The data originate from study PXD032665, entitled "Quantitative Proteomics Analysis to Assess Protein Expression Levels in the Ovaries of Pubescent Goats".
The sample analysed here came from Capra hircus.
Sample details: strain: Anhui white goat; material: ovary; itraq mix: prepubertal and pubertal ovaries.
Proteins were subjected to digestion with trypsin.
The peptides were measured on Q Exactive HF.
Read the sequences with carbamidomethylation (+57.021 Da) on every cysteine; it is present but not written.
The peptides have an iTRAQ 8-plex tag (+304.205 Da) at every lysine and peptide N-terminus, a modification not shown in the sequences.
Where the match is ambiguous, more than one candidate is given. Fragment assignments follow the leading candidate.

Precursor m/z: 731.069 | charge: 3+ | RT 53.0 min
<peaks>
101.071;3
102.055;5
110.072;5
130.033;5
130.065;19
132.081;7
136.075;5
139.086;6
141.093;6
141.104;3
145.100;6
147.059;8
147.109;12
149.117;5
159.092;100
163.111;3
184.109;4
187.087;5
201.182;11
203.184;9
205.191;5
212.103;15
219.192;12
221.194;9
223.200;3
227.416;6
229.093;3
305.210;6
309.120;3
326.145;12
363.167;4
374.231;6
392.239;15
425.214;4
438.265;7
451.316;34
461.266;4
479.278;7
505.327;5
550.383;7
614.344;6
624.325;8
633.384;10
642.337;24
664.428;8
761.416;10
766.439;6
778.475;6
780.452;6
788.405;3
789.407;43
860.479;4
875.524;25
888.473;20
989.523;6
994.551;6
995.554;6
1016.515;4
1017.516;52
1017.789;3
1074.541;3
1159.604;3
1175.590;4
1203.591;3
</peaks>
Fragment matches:
imm(E): 102.055
imm(Y): 136.075
imm(W): 159.092
internal PN-CO: 184.109
internal PN: 212.103
internal NN: 229.093
intact tag: 305.210
internal PNN: 326.145
b1: 392.239
internal PNNV: 425.214
y5++: 438.265
y1: 451.316
b2-H2O: 461.266
b2: 479.278
y2: 550.383
a3: 614.344
b3-H2O: 624.325
b3: 642.337
y3: 664.428
a4: 761.416
y10-H2O++: 766.439
y4: 778.475
b4: 789.407
a5: 860.479
y5: 875.524
b5: 888.473
a6: 989.523
b6: 1017.516
b7: 1203.591
Peptide candidates: {"SSYFVEWIPNNVK": 0.99}
PTMs: only the fixed ones; Chemical formula: C89[13C]14H155N23[15N]2O27; Calculated mass: 2190.1935 Da; Explained intensity: 67%; Cleavages seen: 12 of 12; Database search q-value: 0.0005; Residues whose order the peaks leave open: none